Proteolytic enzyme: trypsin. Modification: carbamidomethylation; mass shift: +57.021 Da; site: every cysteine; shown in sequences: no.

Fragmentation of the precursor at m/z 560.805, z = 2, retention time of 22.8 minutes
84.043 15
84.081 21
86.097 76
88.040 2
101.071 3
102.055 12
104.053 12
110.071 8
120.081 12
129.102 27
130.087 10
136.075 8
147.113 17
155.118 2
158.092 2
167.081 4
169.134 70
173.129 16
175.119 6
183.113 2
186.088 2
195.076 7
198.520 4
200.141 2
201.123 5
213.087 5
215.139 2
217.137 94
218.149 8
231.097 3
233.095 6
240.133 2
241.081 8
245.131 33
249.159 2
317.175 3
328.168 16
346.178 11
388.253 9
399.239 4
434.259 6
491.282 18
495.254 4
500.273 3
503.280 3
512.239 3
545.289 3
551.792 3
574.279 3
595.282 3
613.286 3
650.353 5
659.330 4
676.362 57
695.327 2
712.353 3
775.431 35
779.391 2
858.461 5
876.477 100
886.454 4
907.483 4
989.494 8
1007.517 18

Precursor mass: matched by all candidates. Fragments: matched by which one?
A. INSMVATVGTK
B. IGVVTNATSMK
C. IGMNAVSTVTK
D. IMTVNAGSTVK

Pick D, IMTVNAGSTVK. Matching b and y ions: 2 for A, 2 for B, 2 for C and 9 for D.

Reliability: confident
Fragment annotation:
imm(K-NH3)	84.081
imm(L/I)	86.097
imm(M)	104.053
y1-H2O	129.102
y1-NH3	130.087
y1	147.113
NA-CO internal	158.092
TV-CO internal	173.129
TV-H2O internal	183.113
NA internal	186.088
TV internal	201.123
a2	217.137
MT internal	233.095
b2	245.131
b3-H2O	328.168
b3	346.178
y4	434.259
y5	491.282
y10-H2O^2+	495.254
y6-NH3	545.289
y7-NH3	659.330
y7	676.362
y8	775.431
y9-H2O	858.461
y9	876.477
y10	1007.517